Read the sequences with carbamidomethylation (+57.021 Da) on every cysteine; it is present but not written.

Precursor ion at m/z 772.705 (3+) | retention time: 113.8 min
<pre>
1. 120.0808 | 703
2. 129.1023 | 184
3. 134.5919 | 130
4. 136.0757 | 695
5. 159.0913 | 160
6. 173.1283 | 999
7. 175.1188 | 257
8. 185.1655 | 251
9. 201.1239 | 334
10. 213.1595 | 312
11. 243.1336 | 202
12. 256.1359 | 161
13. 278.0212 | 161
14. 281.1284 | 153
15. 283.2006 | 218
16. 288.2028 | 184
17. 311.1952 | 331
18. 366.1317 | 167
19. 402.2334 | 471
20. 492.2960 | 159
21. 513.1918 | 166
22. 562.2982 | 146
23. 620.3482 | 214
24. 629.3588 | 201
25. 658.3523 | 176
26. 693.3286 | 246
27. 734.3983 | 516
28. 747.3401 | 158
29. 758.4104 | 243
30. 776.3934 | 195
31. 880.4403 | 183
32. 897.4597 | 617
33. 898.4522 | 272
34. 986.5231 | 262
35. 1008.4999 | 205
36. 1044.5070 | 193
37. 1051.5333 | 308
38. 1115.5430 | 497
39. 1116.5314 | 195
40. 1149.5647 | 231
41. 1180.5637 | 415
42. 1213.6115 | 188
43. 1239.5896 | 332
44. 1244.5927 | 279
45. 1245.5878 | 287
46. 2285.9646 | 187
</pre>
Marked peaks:
mz,ion
120.0808,immonium F
136.0757,immonium Y
173.1283,a2
175.1188,y1
201.1239,b2
243.1336,internal-LE
288.2028,y2
366.1317,internal-YSD
492.2960,y4
620.3482,y5
734.3983,y6
880.4403,y7-NH3
897.4597,y7
1044.5070,y8
1051.5333,y9-CH4SO
1115.5430,y9
1244.5927,y10
1245.5878,y10+i
Sequence: SIYSDFVFLEAM[Oxidation]YNQGFIR
Confidence in the match: confident
Modified residues: oxidation on M12 | Formula: C108H154N24O31S | Matched intensity: 52%

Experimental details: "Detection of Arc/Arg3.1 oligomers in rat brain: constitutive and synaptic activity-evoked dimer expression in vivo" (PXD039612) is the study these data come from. Source species: Rattus norvegicus. DSG-crosslinked tissue lysates immunoprecipitated (anti-Arc antibody or nanobody), SDS-PAGE, Coomassie-stained bands excised, in-gel trypsin digest; nanoLC C18 with Exploris 480, FAIMS (CV -45/-65 V), DDA. Proteins were subjected to digestion with trypsin. Instrument and fragmentation method: Orbitrap Exploris 480, HCD.